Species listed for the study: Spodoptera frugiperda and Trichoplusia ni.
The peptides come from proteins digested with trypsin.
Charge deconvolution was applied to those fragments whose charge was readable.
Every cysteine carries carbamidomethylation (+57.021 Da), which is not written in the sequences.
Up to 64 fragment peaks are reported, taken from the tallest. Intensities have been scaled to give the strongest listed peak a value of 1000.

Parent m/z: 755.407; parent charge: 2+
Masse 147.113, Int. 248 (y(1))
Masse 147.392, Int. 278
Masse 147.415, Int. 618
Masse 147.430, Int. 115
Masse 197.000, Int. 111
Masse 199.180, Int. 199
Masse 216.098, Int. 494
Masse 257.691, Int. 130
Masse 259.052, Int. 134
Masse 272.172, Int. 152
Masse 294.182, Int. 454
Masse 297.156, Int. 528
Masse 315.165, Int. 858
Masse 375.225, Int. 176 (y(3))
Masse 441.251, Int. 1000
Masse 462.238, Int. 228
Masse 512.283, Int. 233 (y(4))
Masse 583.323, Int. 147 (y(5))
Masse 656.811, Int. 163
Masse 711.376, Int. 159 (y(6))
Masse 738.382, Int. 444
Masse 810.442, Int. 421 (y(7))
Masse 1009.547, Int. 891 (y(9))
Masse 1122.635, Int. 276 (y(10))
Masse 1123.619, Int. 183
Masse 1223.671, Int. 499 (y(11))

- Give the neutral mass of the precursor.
  That works out to 1508.799 Da: (m/z − 1.00728) × 2.

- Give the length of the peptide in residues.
  Residue count: 14.

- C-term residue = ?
  K, lysine.

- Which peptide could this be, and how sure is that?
  TGQTLAQVQAHLDK [0.99]

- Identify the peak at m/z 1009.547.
  m/z 1009.547 is labelled y(9), which refers to the last 9 residues (AQVQAHLDK), charge 1+.

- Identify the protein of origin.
  Inositol 1,4,5-trisphosphate receptor (LOC118280811, A0A9R0DYJ4, Spodoptera frugiperda), residues 1779 to 1792; number of other genes with the same peptide: 1.